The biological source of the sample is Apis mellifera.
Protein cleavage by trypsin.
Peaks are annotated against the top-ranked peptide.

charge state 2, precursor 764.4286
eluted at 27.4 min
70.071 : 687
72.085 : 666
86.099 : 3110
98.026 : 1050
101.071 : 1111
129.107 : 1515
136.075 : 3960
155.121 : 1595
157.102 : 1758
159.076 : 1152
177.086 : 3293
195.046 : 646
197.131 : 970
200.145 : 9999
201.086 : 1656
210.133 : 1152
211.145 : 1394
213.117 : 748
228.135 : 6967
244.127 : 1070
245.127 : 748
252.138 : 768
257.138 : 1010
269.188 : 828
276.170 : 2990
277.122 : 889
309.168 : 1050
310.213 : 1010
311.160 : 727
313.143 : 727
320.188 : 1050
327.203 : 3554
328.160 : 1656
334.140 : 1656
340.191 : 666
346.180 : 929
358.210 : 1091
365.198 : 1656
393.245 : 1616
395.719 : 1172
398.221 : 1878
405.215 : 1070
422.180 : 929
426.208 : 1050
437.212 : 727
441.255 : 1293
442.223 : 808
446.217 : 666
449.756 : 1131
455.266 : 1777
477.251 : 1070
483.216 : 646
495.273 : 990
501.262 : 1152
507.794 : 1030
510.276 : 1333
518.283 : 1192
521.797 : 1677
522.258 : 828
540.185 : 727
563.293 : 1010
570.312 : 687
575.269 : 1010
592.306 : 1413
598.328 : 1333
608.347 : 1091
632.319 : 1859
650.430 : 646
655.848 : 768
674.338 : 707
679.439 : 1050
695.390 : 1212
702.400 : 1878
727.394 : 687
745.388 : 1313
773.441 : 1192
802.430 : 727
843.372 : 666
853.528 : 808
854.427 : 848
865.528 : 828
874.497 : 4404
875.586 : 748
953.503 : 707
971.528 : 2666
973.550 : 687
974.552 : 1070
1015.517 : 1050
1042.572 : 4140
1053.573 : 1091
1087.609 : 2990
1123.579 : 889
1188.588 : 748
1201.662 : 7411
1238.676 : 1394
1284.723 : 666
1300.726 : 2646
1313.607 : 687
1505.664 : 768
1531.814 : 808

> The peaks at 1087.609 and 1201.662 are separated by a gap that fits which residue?
The two peaks differ by 114.053; this matches asparagine (N), residue mass 114.043.

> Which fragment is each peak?
imm L/I (86.099), a2 (200.145), b2 (228.135), internal TAA (244.127), y2 (276.170), b3 (327.203), internal VNN (328.160), y3 (405.215), b4 (441.255), y4-NH3 (501.262), y4 (518.283), y11-H2O^2+ (592.306), y6 (702.400), y7 (773.441), y8 (874.497), y9 (973.550), y10 (1087.609), y11 (1201.662), y12 (1300.726)

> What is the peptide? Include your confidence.
NLVNNVTAALLETR
Chance of being right: 99%

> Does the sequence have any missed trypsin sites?
No missed sites.

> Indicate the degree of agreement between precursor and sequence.
The deviation from the calculated m/z of 764.4281 is +0.6 ppm.

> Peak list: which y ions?
y2, y3, y4, y6, y7, y8, y9, y10, y11 and y12.

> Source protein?
Dynein beta chain, ciliary (LOC411894, A0A7M7IJG5), residues 271 to 284.